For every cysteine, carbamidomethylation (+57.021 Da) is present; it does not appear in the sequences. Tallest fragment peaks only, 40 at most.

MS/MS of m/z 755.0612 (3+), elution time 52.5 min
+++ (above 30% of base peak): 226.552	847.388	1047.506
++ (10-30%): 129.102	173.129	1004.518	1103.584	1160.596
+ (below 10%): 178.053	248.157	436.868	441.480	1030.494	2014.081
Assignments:
mz,ion
248.157,y2
847.388,y8
1047.506,y10
1160.596,y11
1004.518,b10
1103.584,b11
129.102,y1-H2O
1030.494,y10-NH3
173.129,a2
What it could be:
- SIKNFQGATGVISIDQNGNATK (confidence 60%)
- anything else (confidence 40%)
Measured neutral mass: 2262.162 Da

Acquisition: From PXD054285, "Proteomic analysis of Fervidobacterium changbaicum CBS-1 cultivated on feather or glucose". The sample is from Fervidobacterium changbaicum. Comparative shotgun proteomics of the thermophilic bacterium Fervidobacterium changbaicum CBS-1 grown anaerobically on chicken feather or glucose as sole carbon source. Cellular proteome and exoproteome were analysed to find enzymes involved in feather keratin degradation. The sample: strain: CBS-1; genome: CP026721. The proteins had been digested by trypsin. Run on Orbitrap Exploris 480.